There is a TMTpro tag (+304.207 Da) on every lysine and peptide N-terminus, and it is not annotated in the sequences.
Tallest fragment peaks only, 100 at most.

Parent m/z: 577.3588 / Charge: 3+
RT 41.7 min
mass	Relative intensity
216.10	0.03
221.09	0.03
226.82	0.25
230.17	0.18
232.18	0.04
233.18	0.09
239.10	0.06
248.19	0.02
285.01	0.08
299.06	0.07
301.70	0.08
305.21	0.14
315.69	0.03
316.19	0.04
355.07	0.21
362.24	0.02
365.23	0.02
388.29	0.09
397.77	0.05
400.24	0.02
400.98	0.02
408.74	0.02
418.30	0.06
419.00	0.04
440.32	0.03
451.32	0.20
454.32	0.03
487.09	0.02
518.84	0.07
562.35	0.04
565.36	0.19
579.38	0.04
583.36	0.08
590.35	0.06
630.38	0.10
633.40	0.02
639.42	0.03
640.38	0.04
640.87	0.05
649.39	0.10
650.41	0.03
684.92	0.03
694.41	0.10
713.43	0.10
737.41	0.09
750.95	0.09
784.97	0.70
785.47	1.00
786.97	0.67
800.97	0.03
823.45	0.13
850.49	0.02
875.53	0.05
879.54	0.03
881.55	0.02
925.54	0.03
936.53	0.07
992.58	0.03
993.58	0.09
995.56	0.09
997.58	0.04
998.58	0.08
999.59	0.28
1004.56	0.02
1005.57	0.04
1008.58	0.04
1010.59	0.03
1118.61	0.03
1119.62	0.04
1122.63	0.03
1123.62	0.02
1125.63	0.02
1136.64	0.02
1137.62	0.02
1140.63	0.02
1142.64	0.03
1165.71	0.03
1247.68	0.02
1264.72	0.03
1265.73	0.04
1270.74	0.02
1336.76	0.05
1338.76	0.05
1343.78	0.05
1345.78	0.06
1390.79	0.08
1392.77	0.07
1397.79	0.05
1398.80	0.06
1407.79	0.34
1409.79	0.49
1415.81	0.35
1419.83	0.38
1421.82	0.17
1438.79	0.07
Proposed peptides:
1. GKIEENK [strong]
Modified residues: only the fixed ones; Elemental formula: C58[13C]21H135N13[15N]6O22; Error: -0.6 ppm; Cleavages seen: 6 of 6; Taxon: Bdellovibrio bacteriovorus; Residues whose order the peaks leave open: none
Assigned peaks:
  451.32 y1
  565.36 y2
  305.21 cleaved tag
  823.45 y4
  694.41 y3
  583.36 b5(2+)
  518.84 b4(2+)
  936.53 y5
  397.77 b2(2+)
  640.38 b6(2+)
  454.32 b3(2+)
  1165.71 b5
  684.92 y6(2+)
  362.24 b1

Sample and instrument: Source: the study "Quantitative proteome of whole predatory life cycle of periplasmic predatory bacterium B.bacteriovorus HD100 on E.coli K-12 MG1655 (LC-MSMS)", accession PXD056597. Species sampled: Bdellovibrio bacteriovorus HD100. Sample details: strain: HD100 and K-12 MG1655; material: cell pellet; genotype: wild type; medium: Ca/HEPES buffer. The protease used was trypsin. Acquisition was done on Orbitrap Fusion Lumos.